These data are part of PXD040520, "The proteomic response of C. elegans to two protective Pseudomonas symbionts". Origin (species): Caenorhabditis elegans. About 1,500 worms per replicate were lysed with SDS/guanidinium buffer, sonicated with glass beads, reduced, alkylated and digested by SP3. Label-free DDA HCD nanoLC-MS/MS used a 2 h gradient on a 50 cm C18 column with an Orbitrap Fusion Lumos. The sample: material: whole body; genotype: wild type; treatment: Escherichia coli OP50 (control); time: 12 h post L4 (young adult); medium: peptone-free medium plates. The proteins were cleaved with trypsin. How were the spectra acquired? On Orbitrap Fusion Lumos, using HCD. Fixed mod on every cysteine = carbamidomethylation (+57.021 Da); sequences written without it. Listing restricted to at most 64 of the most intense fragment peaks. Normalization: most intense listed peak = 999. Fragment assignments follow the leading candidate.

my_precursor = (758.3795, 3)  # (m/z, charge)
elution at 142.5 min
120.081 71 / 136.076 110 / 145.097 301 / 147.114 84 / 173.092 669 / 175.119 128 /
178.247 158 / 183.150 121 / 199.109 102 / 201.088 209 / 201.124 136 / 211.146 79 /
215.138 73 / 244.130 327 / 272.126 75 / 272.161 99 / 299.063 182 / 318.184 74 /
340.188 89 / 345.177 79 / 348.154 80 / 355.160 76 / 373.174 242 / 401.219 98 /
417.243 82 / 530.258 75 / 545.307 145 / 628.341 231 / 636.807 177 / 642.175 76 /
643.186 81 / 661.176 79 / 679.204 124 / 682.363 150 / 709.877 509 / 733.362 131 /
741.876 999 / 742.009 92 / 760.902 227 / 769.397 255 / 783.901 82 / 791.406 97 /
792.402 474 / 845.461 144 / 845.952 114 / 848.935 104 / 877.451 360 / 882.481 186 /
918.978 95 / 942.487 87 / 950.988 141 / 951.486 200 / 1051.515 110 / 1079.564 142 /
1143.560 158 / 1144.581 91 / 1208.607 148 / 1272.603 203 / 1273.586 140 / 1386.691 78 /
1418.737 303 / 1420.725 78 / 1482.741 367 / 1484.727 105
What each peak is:
m/z 120.081: immonium F
m/z 145.097: a2
m/z 173.092: b2
m/z 175.119: y1
m/z 183.150: internal PI-CO
m/z 199.109: internal TP
m/z 201.088: internal AE
m/z 201.124: internal LS
m/z 211.146: internal PI
m/z 215.138: internal LT
m/z 244.130: b3
m/z 272.126: internal AAE
m/z 272.161: internal GLT
m/z 318.184: internal FGL
m/z 340.188: internal PIE
m/z 345.177: a4
m/z 348.154: internal AEF
m/z 355.160: b4-H2O
m/z 373.174: b4
m/z 417.243: y3
m/z 545.307: y4
m/z 636.807: y10^2+
m/z 682.363: y5
m/z 709.877: y12-CH4SO^2+
m/z 733.362: y12-NH3^2+
m/z 741.876: y12^2+
m/z 769.397: y6
m/z 791.406: b8
m/z 792.402: y13^2+
m/z 848.935: y14^2+
m/z 877.451: y15^2+
m/z 882.481: y7
m/z 950.988: y16^2+
m/z 951.486: y16^2+ M+1
m/z 1079.564: y9-CH4SO
m/z 1143.560: y9
m/z 1208.607: y10-CH4SO
m/z 1272.603: y10
m/z 1418.737: y12-CH4SO
m/z 1482.741: y12
Peptide: TAAEFGLTPIENM[Oxidation]LSHQLER, 0.99
Modified residues: oxidation on M13
Chemical formula: C98H157N27O33S
Calculated mass: 2272.1158 Da
Precursor error: +0.4 ppm
Explained intensity: 75%
Bonds covered: 15 of 19
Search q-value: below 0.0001
Protein match: Peptidase M24 domain-containing protein (CELE_W08E12.7, Q9N5B3)
Position in protein: 184-203
Precursor neutral mass: 2272.117 Da